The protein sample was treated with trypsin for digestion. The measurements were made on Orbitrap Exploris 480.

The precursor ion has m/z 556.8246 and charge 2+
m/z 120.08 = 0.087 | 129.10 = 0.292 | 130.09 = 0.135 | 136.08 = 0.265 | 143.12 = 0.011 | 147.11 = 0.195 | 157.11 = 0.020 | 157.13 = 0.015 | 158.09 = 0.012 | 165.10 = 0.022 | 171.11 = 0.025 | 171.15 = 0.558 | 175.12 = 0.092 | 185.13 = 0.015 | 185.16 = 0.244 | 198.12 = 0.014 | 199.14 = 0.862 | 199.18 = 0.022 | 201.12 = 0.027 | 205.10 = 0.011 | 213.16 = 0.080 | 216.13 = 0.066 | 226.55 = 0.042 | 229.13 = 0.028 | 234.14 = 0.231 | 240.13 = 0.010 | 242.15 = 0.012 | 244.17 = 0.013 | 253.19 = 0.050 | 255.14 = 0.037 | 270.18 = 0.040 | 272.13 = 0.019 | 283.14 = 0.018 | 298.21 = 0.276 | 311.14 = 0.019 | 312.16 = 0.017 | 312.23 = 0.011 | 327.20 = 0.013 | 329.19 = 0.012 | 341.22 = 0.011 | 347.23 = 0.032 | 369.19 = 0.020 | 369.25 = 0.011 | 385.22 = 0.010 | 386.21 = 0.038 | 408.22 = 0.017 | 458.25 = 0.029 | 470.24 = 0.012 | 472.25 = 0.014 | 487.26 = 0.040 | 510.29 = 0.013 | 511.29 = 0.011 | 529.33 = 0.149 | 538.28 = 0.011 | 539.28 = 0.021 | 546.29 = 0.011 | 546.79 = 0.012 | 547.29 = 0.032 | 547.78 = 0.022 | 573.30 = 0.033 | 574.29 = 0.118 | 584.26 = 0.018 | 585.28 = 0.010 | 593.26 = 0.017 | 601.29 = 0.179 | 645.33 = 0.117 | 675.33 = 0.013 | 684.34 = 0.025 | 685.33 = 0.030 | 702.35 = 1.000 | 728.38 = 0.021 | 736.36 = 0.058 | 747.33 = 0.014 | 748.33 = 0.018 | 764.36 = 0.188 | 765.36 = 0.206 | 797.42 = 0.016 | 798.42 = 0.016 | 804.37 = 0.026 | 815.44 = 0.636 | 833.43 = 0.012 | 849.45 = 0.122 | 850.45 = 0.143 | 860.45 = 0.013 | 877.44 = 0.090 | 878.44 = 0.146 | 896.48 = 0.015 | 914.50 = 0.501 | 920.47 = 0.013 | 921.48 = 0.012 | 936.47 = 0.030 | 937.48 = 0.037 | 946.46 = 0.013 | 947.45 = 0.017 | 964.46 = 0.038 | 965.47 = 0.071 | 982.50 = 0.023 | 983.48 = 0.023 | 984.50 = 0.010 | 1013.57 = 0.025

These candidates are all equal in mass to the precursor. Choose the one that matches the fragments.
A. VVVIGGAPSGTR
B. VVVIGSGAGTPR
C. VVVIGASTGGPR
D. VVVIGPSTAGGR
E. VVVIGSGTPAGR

Option: C; peptide: VVVIGASTGGPR. Count the b and y ions that match: 9 for A, 9 for B, 13 for C, 9 for D and 9 for E.

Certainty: 99%
Annotation:
143.12: int IG-CO
157.11: y1-H2O
158.09: y1-NH3
171.11: int IG
171.15: a2
175.12: y1
185.16: int VI-CO
199.14: b2
213.16: int VI
242.15: int IGA
255.14: y2-NH3
270.18: int VIG
298.21: b3
312.16: y3-NH3
312.23: int VVI
329.19: y3
341.22: int VIGA
369.19: y4-NH3
369.25: int VVIG
386.21: y4
408.22: y9²⁺
470.24: y5-NH3
487.26: y5
574.29: y6
645.33: y7
684.34: y8-H2O
702.35: y8
815.44: y9
914.50: y10
1013.57: y11